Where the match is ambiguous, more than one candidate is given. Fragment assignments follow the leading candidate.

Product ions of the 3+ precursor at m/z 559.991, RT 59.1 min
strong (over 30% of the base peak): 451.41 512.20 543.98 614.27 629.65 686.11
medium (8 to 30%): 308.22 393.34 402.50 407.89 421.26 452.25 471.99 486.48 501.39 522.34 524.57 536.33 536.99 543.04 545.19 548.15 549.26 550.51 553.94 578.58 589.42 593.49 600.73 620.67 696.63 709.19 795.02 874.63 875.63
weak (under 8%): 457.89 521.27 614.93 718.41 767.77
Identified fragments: 451.41 is y1, 407.89 is y4++, 471.99 is y5++, 521.27 is y6++, 629.65 is y8++, 686.11 is y9++, 457.89 is y9+++, 767.77 is y10++, 512.20 is y10+++, 308.22 is b3, 421.26 is b4, 550.51 is b5, 501.39 is b9++, 614.27 is b11++, 718.41 is b7-H2O, 393.34 is a4, 522.34 is a5, 452.25 is y1 13C
Proposed peptides:
1) SGYIESVQHILK(tmtpro) | 99%
Chemical formula: C70[13C]7H125N17[15N]2O22
Matched intensity: 63%
Cleavages seen: 9 of 11
Source protein: Mitochondrial genome maintenance exonuclease 1 (MGME1, Q9BQP7)

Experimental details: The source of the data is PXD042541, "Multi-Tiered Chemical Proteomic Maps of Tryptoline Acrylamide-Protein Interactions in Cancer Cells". Derived from Homo sapiens. Sample conditions: strain: Ramos; material: cells. Cleaved with trypsin. The technique used to fragment the peptides was CID. The fragment scans are low resolution (about ±0.5 m/z).